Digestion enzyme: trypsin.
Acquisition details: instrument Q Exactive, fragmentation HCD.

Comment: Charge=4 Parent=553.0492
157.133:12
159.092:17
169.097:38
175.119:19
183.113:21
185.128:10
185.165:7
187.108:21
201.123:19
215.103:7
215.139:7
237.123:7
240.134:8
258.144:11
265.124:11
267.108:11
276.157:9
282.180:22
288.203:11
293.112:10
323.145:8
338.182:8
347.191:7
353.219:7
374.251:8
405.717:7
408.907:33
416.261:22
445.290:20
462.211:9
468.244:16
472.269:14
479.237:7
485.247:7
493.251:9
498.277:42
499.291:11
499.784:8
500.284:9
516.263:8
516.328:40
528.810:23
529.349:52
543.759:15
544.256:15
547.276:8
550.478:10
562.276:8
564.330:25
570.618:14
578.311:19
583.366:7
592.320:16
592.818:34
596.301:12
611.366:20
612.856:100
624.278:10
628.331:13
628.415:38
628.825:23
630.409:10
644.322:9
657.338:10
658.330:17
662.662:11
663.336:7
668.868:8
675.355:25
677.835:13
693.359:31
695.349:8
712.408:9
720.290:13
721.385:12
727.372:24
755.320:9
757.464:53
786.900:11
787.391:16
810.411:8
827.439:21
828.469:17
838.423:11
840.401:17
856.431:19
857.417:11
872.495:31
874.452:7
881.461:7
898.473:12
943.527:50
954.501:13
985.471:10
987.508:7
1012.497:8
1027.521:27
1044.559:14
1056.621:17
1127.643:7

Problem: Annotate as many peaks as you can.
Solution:
374.251,y3
445.290,y4
516.328,y5
757.464,y8
872.495,y9
943.527,y10
472.269,y10^2+
1056.621,y11
528.810,y11^2+
1127.643,y12
564.330,y12^2+
612.856,y13^2+
408.907,y13^3+
323.145,b3
479.237,b5
592.320,b6
693.359,b7
347.191,b7^2+
856.431,b8
985.471,b9
499.291,y5-17
668.868,y14-17^2+
462.211,b5-17
675.355,b7-18
338.182,b7-18^2+
838.423,b8-18
282.180,internal PAL
353.219,internal PALA
468.244,internal PALAD

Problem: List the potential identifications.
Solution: QGHVGLTYEPALADGALAAARK
Certainty: 0.99

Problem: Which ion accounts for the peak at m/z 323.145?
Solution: m/z 323.145 corresponds to b3, i.e. the first 3 residues (QGH), charge 1+.

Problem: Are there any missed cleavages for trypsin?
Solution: 1 (after R21).

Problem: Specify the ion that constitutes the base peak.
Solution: At m/z 612.856 the ion is y13^2+, which denotes the last 13 residues (PALADGALAAARK), charge 2+.